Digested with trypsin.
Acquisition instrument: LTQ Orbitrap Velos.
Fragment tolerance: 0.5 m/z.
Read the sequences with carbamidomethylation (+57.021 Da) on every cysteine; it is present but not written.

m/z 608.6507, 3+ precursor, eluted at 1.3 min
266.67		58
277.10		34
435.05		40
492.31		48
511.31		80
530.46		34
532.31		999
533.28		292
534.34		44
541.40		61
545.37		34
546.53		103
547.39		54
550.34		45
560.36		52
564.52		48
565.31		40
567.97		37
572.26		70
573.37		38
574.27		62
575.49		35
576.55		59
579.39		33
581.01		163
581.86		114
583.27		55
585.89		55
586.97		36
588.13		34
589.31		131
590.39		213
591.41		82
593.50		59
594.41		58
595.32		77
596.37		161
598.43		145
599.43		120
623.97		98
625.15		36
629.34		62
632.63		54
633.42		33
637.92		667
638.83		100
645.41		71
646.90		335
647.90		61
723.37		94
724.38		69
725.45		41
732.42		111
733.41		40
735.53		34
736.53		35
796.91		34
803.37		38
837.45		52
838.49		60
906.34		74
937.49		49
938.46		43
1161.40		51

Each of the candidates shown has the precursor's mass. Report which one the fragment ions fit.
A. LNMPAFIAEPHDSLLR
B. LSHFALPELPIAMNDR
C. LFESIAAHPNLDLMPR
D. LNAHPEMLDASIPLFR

Final answer: D, LNAHPEMLDASIPLFR. Ion matches (b and y): 3 for A, 1 for B, 5 for C and 12 for D.

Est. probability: 99%
Annotated peaks: 532.31 y4, 645.41 y5 +I, 732.42 y6 +S, 803.37 y7 +A, 511.31 b9++, 546.53 b10++ +A, 590.39 b11++ +S, 637.92 b12-H2O++ or y11-NH3++, 733.41 y6 iso1